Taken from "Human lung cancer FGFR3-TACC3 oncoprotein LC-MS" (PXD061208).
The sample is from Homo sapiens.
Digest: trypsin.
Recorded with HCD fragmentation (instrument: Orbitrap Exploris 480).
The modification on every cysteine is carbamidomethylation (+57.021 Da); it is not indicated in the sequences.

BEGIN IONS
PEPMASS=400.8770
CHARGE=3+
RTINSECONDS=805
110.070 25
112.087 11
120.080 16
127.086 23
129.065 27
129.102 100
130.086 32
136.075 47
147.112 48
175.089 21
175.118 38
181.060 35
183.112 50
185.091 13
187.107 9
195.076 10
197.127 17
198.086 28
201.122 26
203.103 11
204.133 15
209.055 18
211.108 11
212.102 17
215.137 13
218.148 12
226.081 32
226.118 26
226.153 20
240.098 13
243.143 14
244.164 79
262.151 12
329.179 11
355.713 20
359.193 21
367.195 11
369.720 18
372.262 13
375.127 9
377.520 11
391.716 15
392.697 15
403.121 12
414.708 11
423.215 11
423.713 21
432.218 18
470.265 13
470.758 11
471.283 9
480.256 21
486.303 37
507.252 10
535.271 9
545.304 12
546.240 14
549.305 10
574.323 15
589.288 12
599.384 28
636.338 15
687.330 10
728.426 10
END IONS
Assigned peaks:
mz,ion
147.112,y1+
244.164,y2+
372.262,y3+
486.303,y4+
599.384,y5+
728.426,y6+
129.102,y1-H2O+
130.086,y1-NH3+
226.153,y2-H2O+
355.713,y6-H2O++
470.265,y8-H2O++
470.758,y8-NH3++
226.081,b2-H2O+
Rank 1: ENQTEINKPK (0.99)
Formula: C50H85N15O19
Calculated monoisotopic mass: 1199.6146 Da
Precursor error: -4.5 ppm
Explained intensity: 34%
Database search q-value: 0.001
Taxon: Homo sapiens
Precursor neutral mass: 1199.609 Da
Order not fixed by the main ion series: E1-T4